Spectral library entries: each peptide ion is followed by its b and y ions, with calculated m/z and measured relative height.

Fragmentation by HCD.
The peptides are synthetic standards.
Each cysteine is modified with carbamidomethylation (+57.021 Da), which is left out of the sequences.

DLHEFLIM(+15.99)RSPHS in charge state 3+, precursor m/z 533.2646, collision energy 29
- 106.050 [95] [y1]
- 229.118 [100] [b2]
- 243.109 [7] [y2]
- 366.177 [39] [b3]
- 478.753 [10] [y8++]
- 508.250 [12] [b8++]
- 552.287 [37] [y9++]
- 616.808 [48] [y10++]
- 629.816 [10] [b10++]
- 642.288 [8] [b5]
- 685.338 [52] [y11++]
- 746.872 [9] [b12++]
- 755.372 [17] [b6]

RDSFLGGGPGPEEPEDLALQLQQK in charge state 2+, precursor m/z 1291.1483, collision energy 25
- 272.135 [67] [b2]
- 275.171 [41] [y2]
- 403.230 [47] [y3]
- 506.236 [15] [b4]
- 516.314 [75] [y4]
- 619.320 [48] [b5]
- 676.341 [23] [b6]
- 733.363 [27] [b7]
- 790.384 [39] [b8]
- 828.494 [33] [y7]
- 912.924 [35] [b18++]
- 941.578 [99] [y8]
- 944.458 [23] [b10]
- 969.466 [18] [b19++]
- 1033.495 [17] [b20++]
- 1056.605 [15] [y9]
- 1090.037 [23] [b21++]
- 1154.066 [14] [b22++]
- 1170.554 [29] [b12]
- 1218.095 [18] [b23++]
- 1299.596 [100] [b13]
- 1411.743 [15] [y12]
- 1640.719 [54] [b16]
- 1753.803 [10] [b17]
- 1824.840 [16] [b18]
- 1937.924 [15] [b19]

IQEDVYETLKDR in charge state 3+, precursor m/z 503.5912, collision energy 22
- 175.119 [2] [y1]
- 209.624 [1] [y3++]
- 242.150 [36] [b2]
- 266.166 [1] [y4++]
- 290.146 [1] [y2]
- 316.690 [3] [y5++]
- 371.193 [3] [b3]
- 381.211 [1] [y6++]
- 418.241 [2] [y3]
- 462.743 [7] [y7++]
- 486.219 [1] [b4]
- 512.277 [7] [y8++]
- 531.325 [1] [y4]
- 569.791 [14] [y9++]
- 585.288 [1] [b5]
- 632.373 [2] [y5]
- 634.312 [100] [y10++]
- 667.827 [1] [b11++]
- 698.341 [30] [y11++]
- 748.351 [1] [b6]
- 761.415 [1] [y6]
- 877.394 [1] [b7]
- 924.479 [1] [y7]
- 978.441 [1] [b8]
- 1023.547 [1] [y8]
- 1138.574 [1] [y9]
- 1267.616 [1] [y10]